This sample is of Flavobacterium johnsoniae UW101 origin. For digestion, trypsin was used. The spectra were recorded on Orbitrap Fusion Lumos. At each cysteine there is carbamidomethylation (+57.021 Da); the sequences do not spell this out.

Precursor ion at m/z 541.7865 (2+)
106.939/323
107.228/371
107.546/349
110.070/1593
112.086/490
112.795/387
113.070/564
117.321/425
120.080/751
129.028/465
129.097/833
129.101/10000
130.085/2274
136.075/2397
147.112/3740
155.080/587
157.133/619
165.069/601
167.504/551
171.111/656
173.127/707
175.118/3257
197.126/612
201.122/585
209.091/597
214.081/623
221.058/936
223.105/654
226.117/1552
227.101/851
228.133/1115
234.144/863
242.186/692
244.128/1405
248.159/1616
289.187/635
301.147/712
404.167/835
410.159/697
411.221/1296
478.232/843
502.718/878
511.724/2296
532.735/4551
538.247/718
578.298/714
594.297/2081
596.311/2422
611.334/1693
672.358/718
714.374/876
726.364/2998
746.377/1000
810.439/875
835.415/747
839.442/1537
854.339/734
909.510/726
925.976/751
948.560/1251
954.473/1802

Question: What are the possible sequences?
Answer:
  KDIDSLYTK - almost certain

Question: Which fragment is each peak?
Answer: 129.10: y1-H2O | 130.09: y1-NH3 | 136.08: imm(Y) | 147.11: y1 | 226.12: b2-H2O | 227.10: b2-NH3 | 244.13: b2 | 248.16: y2 | 411.22: y3 | 611.33: y5 | 672.36: b6 | 726.36: y6 | 835.42: b7 | 839.44: y7 | 954.47: y8

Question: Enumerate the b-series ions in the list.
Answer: b2, b6 and b7.